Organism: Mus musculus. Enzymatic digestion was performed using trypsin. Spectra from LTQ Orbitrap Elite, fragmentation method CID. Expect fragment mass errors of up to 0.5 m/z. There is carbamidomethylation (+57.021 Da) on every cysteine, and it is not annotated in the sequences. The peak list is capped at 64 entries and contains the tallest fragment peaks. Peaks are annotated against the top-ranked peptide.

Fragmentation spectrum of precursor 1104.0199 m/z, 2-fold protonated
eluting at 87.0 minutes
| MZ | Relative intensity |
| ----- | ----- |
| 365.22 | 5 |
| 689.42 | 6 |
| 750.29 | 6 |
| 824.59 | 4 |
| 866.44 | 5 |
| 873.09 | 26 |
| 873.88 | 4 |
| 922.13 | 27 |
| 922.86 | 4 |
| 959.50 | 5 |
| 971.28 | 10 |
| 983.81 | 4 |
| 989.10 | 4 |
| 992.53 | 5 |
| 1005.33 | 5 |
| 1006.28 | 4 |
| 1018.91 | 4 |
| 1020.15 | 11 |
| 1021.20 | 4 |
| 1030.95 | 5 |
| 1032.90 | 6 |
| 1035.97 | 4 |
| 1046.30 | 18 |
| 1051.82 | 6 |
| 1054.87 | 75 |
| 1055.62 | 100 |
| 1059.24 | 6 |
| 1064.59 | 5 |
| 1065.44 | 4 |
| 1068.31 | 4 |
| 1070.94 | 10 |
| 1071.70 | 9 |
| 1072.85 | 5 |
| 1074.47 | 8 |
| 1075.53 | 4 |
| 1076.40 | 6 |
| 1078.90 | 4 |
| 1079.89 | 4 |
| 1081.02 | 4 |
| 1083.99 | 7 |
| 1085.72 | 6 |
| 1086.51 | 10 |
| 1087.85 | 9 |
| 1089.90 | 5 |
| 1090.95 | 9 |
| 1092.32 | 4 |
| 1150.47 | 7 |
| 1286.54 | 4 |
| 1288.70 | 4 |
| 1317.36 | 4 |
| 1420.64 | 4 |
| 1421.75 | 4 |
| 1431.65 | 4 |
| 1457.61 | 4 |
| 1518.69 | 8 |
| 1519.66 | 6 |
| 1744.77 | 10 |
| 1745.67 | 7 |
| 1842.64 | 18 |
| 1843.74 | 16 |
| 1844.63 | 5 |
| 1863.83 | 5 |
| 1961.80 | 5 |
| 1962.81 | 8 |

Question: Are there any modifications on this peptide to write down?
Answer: Yes. Modification list: phosphorylation on S12.

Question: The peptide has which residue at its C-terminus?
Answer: Residue: lysine (K).

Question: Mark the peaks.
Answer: 750.29 y6, 1150.47 y10, 1317.36 y11, 1431.65 y13, 1518.69 y14, 1842.64 y18, 922.13 y18^2, 1020.15 y20^2, 365.22 b4, 689.42 b8, 1457.61 b16, 1961.80 b20, 1076.40 y9-NH3, 1420.64 y14-H3PO4, 1744.77 y18-H3PO4, 959.50 b12-H3PO4, 1863.83 b20-H3PO4, 1962.81 b21-H3PO4, 1086.51 a13, 873.09 y18-H3PO4^2 or y17^2, 971.28 y19^2 or y20-H3PO4^2, 1054.87 precursor-H3PO4^2, 1421.75 y14-H3PO4+i

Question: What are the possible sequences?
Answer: APPVPGAVSGGS(ph)GEVDELFDVK [90%]; or APPVPGAVS(ph)GGSGEVDELFDVK [5%]
Localization is not certain.

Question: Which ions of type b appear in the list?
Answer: b4, b8, b16 and b20.

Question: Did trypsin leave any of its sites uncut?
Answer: No missed cleavages.

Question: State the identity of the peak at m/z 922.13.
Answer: m/z 922.13 = y18^2; the last 18 residues (PGAVSGGSGEVDELFDVK), charge 2+.